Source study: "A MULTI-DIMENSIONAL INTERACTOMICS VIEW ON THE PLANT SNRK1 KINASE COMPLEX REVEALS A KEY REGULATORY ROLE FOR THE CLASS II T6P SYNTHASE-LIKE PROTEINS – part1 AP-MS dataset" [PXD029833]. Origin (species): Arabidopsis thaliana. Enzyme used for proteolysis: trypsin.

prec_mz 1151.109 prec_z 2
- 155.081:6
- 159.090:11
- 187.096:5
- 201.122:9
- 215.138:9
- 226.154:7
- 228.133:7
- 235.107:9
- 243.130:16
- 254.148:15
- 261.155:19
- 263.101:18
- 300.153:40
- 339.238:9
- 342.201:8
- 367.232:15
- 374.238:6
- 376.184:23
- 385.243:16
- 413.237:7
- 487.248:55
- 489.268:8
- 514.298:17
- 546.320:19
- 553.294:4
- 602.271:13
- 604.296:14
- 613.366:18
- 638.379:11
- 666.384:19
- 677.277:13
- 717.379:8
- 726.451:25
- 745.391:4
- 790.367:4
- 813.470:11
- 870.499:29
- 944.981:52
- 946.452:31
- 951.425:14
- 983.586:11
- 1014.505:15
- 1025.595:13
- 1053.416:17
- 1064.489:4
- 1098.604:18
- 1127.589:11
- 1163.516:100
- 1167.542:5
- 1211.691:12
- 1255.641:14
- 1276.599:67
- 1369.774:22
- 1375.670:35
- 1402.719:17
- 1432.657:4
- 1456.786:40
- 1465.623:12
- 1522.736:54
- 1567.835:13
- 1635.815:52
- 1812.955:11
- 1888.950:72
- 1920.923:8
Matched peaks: 261.155 is y2, 487.248 is y4, 602.271 is y5, 951.425 is y8, 1163.516 is y10, 1276.599 is y11, 1375.670 is y12, 1522.736 is y13, 1635.815 is y14, 1888.950 is y17, 944.981 is y17²⁺, 243.130 is b2, 300.153 is b3, 413.237 is b4, 666.384 is b7, 1025.595 is b10, 215.138 is a2, 385.243 is a4, 638.379 is a7, 155.081 is int PG, 254.148 is int PGV, 367.232 is int LPGV, 514.298 is int PGVLF, 613.366 is int PGVLFV, 677.277 is int PDSYVD
Sequences that fit:
1) LEGLPGVLFVLPDSYVDPENK (confidence 0.99)
Modified residues: none
Explained intensity: 60%
Precursor neutral mass: 2300.203 Da